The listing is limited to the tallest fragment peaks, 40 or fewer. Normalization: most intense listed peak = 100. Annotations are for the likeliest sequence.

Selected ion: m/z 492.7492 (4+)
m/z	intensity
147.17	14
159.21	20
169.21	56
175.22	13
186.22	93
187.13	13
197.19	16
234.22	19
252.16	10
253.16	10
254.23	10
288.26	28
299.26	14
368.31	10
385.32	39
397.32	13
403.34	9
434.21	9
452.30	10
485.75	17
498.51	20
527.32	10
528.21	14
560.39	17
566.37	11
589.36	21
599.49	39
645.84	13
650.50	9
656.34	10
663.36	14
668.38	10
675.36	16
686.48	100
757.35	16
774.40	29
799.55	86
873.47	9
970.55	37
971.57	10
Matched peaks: 147.17 (y1) | 234.22 (y2) | 397.32 (y3) | 560.39 (y4) | 675.36 (y5) | 774.40 (y6) | 873.47 (y7) | 970.55 (y8) | 485.75 (y8(2+)) | 385.32 (b7(2+)) | 757.35 (y6-NH3) | 971.57 (y8 isotope)
Leading candidate: LGAFHDQTKPVVDYYSK (high, 99%)
Monoisotopic mass: 1966.9789 Da; Precursor mass error: -5.7 ppm; Explained intensity: 26%; Bonds covered: 9 of 16; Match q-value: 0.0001; Source protein: Adenylate kinase active site lid domain-containing protein (AB1Y20_012175, A0AB34IQF8); Location: 187-203; Precursor neutral mass: 1966.968 Da

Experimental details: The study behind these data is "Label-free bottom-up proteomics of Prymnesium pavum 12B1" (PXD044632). Sample origin: Prymnesium parvum. The sample: strain: 12B1; material: lyophilized cell pellet; extract: tryptic peptides (urea/SDS lysate). The sample was digested using trypsin. Setup: Orbitrap Fusion, HCD. Expect fragment mass errors of up to 0.5 m/z.